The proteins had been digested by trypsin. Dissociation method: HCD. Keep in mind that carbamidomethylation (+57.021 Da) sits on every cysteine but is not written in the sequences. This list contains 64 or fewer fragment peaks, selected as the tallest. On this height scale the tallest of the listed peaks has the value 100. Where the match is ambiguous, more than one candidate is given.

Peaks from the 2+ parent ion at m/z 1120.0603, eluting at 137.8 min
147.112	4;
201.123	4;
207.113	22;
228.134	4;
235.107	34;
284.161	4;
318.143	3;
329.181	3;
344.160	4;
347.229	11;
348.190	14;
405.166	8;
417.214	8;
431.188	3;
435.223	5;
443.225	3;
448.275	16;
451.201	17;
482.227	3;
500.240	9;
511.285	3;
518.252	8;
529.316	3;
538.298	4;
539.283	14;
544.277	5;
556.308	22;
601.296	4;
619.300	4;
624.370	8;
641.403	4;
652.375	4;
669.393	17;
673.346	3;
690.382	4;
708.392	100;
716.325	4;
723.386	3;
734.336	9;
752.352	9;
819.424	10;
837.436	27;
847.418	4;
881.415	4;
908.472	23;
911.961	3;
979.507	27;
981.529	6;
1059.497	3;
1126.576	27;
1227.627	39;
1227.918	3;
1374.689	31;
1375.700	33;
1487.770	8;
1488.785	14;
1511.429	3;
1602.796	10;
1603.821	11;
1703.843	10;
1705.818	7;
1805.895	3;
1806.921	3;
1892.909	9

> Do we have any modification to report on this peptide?
Negative.

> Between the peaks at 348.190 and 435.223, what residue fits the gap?
Gap of 87.033 observed, consistent with residue mass 87.032 for serine (S).

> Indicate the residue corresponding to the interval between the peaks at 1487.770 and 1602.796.
gap=115.026; residue=aspartate (D); residue mass=115.027

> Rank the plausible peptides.
  SFISTTDLFTFAAEPYTSLK [0.99]

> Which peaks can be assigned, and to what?
y1 = 147.112, int(IS) = 201.123, a2 = 207.113, b2 = 235.107, y3 = 347.229, b3 = 348.190, b4-H2O = 417.214, b4 = 435.223, y4 = 448.275, b5-H2O = 518.252, b6-H2O = 619.300, y6-H2O = 690.382, y6 = 708.392, b7-H2O = 734.336, b7 = 752.352, y7-H2O = 819.424, y7 = 837.436, b8-H2O = 847.418, y8 = 908.472, y9 = 979.507, y10 = 1126.576, y11 = 1227.627, y12 = 1374.689, y12 iso1 = 1375.700, y13 = 1487.770, y13 iso1 = 1488.785, y14 = 1602.796, y15 = 1703.843, b17 = 1892.909

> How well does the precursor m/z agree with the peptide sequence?
The m/z should be 1120.0621 in theory, so the error is -1.6 ppm.

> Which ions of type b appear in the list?
b2, b3, b4, b7 and b17.

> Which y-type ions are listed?
y1, y3, y4, y6, y7, y8, y9, y10, y11, y12, y13, y14 and y15.

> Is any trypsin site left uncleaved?
No.